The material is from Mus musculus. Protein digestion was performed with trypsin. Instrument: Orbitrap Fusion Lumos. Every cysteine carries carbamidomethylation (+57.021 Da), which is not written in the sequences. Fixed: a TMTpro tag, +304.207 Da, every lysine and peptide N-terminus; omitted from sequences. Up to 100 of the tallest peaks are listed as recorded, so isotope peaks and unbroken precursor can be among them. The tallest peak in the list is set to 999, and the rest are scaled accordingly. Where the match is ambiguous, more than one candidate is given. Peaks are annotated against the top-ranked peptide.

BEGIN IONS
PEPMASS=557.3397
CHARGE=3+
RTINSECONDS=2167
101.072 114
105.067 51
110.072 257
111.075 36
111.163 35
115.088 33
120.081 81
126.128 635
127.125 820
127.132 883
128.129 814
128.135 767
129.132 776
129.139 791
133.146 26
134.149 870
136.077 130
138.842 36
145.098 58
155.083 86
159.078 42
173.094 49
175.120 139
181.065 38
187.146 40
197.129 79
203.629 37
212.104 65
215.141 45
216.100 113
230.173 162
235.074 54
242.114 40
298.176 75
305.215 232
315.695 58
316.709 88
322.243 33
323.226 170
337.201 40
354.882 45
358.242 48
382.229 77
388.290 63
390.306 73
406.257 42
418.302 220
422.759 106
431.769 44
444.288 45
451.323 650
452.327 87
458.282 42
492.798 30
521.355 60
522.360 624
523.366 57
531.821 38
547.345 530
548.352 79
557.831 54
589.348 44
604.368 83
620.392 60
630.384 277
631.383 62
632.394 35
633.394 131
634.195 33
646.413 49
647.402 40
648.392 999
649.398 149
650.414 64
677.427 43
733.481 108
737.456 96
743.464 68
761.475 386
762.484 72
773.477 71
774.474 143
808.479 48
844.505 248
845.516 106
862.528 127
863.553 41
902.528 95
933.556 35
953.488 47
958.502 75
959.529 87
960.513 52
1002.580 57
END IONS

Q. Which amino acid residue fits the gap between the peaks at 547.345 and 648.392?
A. Observed difference: 101.047. Matching residue: threonine (T). Residue mass: 101.048.

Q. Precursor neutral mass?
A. A neutral mass of 1668.997 Da follows from (m/z − 1.00728) × 3.

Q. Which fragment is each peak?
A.
451.323: y1+ +K
522.360: y2+ +A
650.414: y3+ +Q
737.456: y4+ +S
808.479: y5+ +A
418.302: b1+ +L
547.345: b2+ +E
648.392: b3+ +T
761.475: b4+ +L
862.528: b5+ +T
933.556: b6+ +A
633.394: y3-NH3+
630.384: b3-H2O+
743.464: b4-H2O+
844.505: b5-H2O+
1002.580: b7-H2O+
390.306: a1+
620.392: a3+
733.481: a4+
145.098: internal TA-CO
155.083: internal TA-H2O
159.078: internal AS
173.094: internal TA
187.146: internal TL-CO
197.129: internal TL-H2O
215.141: internal TL
216.100: internal SQ
101.072: immonium Q
305.215: whole tag
126.128: tag reporter
127.125: tag reporter
127.132: tag reporter
128.129: tag reporter
128.135: tag reporter
129.132: tag reporter
129.139: tag reporter
133.146: tag reporter
134.149: tag reporter
452.327: y1+ isotope
523.366: y2+ isotope
548.352: b2+ isotope
631.383: b3-H2O+ isotope
649.398: b3+ isotope
762.484: b4+ isotope

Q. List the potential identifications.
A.
  LETLTASQAK (0.99)